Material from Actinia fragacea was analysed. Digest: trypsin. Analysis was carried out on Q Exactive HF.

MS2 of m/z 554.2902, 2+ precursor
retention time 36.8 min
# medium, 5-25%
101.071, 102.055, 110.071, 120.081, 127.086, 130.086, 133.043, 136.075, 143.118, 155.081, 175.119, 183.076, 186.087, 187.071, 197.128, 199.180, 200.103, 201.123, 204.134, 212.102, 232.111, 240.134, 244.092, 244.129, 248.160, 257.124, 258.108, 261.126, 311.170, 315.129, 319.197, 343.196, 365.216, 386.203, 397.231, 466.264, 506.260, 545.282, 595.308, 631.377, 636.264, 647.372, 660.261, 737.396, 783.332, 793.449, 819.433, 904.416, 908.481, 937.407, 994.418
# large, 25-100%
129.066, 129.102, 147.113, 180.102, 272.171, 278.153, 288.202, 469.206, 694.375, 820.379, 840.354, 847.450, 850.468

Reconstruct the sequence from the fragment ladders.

The precursor ion (m/z 554.2902, charge 2+) has a neutral mass of 1106.566 Da.

Reading the y ions from the C-terminus, with water plus a proton (19.018) as the start:
y1 147.113: +128.095 = K
y2 248.160: +101.047 = T
y3 319.197: +71.037 = A
y4 466.264: +147.067 = F
y5 595.308: +129.044 = E
y6 694.375: +99.067 = V
y7 793.449: +99.074 = V
y8 850.468: +57.019 = G
The gap from the last y ion to the whole peptide (MH+) is 257.11, which corresponds to a gap that may be A + W, or E + Q (this step gives no order)

Series: b; read from: N-terminus; start: a proton (1.007):
b(n) 129.066: +128.059 = a gap that may be Q, or A + G (this step gives no order)
b(n) 258.108: +129.042 = E
b(n) 315.129: +57.021 = G

The steps fix [128.059]EGVVEFATK, where a mass stands for residues that they leave open.

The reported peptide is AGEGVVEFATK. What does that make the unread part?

AG weighs 128.059, for the gap of 128.059.
Peptide mass: 1106.561 Da (calculated).

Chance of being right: 0.99
Fragment ions: 147.113 -> y1; 248.160 -> y2; 319.197 -> y3; 466.264 -> y4; 595.308 -> y5; 694.375 -> y6; 793.449 -> y7; 850.468 -> y8; 129.066 -> b2; 258.108 -> b3; 315.129 -> b4; 129.102 -> y1-18; 130.086 -> y1-17; 101.071 -> a2; 545.282 -> prec-18^2+; 244.092 -> internal-GEG; 102.055 -> imm E; 120.081 -> imm F